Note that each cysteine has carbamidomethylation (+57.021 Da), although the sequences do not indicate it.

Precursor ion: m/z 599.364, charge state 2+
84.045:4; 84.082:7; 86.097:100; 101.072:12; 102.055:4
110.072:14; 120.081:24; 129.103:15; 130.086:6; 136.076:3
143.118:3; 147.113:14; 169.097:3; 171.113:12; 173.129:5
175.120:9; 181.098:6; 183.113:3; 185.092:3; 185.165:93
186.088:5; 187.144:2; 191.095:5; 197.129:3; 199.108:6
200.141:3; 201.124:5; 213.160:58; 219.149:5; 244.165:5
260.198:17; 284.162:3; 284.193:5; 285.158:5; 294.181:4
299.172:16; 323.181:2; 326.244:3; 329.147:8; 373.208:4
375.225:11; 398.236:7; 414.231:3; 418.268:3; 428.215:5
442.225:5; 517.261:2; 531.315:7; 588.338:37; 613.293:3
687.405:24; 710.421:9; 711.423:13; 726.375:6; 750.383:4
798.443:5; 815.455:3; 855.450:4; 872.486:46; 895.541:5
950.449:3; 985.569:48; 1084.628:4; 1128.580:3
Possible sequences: {"LVLGQVGGVDLK": "99%"}
Bonds covered: 8 of 11 | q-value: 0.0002 | Protein match: NADH dehydrogenase (ndh, A0ABY3YU93) | Species: Streptomyces rimosus | Observed mass: 1196.713 Da | Stretches of unproven order: L1-V2, G4-Q5, G8-V9
Annotated peaks: 86.097 [Imm-L/I] | 185.165 [a2+] | 213.160 [b2+] | 985.569 [y10+] | 872.486 [y9+] | 588.338 [y6+] | 687.405 [y7+] | 260.198 [y2+] | 299.172 [internal LGQ] | 129.103 [y1-H2O+] | 147.113 [y1+] | 171.113 [internal LG] | 101.072 [Imm-Q] | 375.225 [y3+] | 329.147 [internal GGVD] | 84.082 [Imm-K-NH3] | 531.315 [y5+] | 130.086 [y1-NH3+] | 186.088 [internal GQ] | 798.443 [y8-NH3+] | 285.158 [internal GQV] | 84.045 [Imm-Q-NH3] | 326.244 [b3+] | 143.118 [internal LG-CO]

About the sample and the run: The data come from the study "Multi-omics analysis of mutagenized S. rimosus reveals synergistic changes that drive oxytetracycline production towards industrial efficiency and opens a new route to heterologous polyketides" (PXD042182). The analysed material came from Streptomyces rimosus subsp. rimosus. The digest was prepared with trypsin. What were the spectra measured on? Q Exactive HF. Fragment m/z values are singly charged equivalents where a charge could be assigned, and as recorded otherwise.